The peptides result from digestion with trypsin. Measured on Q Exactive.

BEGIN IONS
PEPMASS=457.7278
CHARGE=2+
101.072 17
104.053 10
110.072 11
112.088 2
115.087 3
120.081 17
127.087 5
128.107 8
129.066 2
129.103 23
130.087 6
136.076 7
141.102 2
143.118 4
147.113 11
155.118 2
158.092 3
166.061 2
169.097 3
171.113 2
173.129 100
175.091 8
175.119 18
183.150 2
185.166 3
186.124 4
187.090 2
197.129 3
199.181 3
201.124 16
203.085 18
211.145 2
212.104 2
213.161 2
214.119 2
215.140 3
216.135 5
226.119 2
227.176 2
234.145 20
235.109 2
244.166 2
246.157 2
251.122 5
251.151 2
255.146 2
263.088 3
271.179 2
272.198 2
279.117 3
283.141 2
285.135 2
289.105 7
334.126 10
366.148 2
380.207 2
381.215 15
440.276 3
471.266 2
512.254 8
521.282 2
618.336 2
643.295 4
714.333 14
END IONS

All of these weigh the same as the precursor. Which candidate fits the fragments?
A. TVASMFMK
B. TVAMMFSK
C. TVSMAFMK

B = TVAMMFSK. A count of matched b and y ions gives 4 for A, 7 for B and 3 for C.

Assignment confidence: near certain
Fragment ions: 104.053 immonium M | 120.081 immonium F | 129.103 y1-H2O | 130.087 y1-NH3 | 143.118 internal VA-CO | 147.113 y1 | 171.113 internal VA | 173.129 a2 | 175.091 internal AM-CO | 201.124 b2 | 203.085 internal AM | 216.135 y2-H2O | 234.145 y2 | 235.109 internal FS | 244.166 a3 | 251.122 internal MF-CO | 263.088 internal MM | 279.117 internal MF | 334.126 internal AMM | 366.148 internal MFS | 381.215 y3 | 512.254 y4 | 643.295 y5 | 714.333 y6